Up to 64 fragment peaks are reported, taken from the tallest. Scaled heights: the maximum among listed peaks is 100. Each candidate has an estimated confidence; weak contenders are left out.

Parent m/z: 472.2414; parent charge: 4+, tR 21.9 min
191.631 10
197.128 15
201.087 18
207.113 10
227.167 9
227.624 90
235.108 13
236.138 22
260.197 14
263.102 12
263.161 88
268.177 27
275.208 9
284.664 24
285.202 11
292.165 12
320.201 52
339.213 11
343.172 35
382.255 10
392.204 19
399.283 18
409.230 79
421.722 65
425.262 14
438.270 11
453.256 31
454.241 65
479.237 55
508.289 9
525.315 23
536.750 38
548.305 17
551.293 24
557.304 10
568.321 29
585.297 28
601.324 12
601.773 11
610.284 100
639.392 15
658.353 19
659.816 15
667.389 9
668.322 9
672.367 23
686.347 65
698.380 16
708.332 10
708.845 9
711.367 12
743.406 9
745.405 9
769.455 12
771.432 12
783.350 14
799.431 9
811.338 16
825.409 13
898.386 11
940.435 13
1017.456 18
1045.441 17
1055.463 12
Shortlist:
1. KRADPVFDDNYRPHR: 99%
Calculated mass: 1884.9343 Da
Share of listed intensity explained: 58%
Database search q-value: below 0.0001
Protein match: Flagellum targeting protein kharon1 (LMXM_36_5850, E9AU20)
Species: Leishmania mexicana
Fragment annotation: 197.128: int(PV) | 227.624: b4-NH3++ | 235.108: int(FD-CO) | 236.138: b4++ | 263.102: int(FD) | 268.177: b2-NH3+ | 284.664: b5++ | 285.202: b2+ | 339.213: b3-NH3+ | 343.172: int(RAD) | 392.204: y3-NH3+ | 409.230: y3+ | 421.722: y6++ | 453.256: b4-H2O+ | 454.241: b4-NH3+ | 479.237: y7++ | 536.750: y8++ | 548.305: y4-NH3+ | 551.293: b5-NH3+ | 568.321: b5+ | 601.773: y9-NH3++ | 610.284: y9++ | 639.392: a6+ | 659.816: y10++ | 667.389: b6+ | 711.367: y5-NH3+ | 825.409: y6-NH3+ | 940.435: y7-NH3+ | 1055.463: y8-NH3+

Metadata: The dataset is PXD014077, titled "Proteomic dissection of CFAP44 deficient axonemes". Taxonomy: Leishmania mexicana MHOM/GT/2001/U1103. Recorded for this sample: strain: MHOM/GT/2001/U1103 Cas9 T7; material: flagellar skeletons (axonemes) of promastigotes; genotype: parental (Cas9 T7); extract: detergent- and salt-insoluble flagellar skeleton fraction. The proteins underwent trypsin digestion. Instrument used: Q Exactive. Fragmentation used: HCD.